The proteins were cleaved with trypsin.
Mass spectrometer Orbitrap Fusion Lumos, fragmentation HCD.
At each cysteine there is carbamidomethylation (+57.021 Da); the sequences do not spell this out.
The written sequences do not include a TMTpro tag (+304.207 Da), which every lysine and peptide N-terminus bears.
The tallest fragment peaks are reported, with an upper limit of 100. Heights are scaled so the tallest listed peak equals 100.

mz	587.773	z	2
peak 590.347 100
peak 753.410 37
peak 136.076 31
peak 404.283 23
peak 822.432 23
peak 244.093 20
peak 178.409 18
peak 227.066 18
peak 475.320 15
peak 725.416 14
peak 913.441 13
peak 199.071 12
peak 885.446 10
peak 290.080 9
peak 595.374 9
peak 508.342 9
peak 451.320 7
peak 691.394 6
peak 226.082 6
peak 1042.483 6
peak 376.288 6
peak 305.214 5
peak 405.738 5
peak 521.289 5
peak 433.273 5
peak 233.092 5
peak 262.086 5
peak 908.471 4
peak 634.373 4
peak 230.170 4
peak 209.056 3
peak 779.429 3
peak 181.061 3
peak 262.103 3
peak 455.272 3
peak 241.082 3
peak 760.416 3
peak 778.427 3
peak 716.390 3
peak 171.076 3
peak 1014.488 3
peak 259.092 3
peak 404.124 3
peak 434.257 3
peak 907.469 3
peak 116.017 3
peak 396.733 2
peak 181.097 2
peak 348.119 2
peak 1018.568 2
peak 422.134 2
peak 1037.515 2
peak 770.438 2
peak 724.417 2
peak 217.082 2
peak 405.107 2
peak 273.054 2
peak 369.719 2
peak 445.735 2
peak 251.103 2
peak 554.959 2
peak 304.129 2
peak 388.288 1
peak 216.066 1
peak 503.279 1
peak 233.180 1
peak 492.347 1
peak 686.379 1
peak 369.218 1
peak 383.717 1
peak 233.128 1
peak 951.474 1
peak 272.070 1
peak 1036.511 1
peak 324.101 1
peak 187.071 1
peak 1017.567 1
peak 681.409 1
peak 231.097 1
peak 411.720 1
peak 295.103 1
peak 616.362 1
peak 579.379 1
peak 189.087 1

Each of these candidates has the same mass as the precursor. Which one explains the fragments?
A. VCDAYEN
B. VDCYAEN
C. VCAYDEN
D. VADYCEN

Answer: D, VADYCEN. How many b and y ions match? 4 for A, 4 for B, 4 for C and 8 for D.

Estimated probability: 98%
Identified fragments:
* 262.103 = y2
* 422.134 = y3
* 404.283 = b1
* 475.320 = b2
* 590.347 = b3
* 753.410 = b4
* 913.441 = b5
* 1042.483 = b6
* 244.093 = y2-H2O
* 404.124 = y3-H2O
* 405.107 = y3-NH3
* 376.288 = a1
* 725.416 = a4
* 885.446 = a5
* 1014.488 = a6
* 187.071 = int(AD)
* 262.086 = int(CE-CO)
* 272.070 = int(CE-H2O)
* 290.080 = int(CE)
* 324.101 = int(YC)
* 136.076 = imm(Y)
* 305.214 = whole tag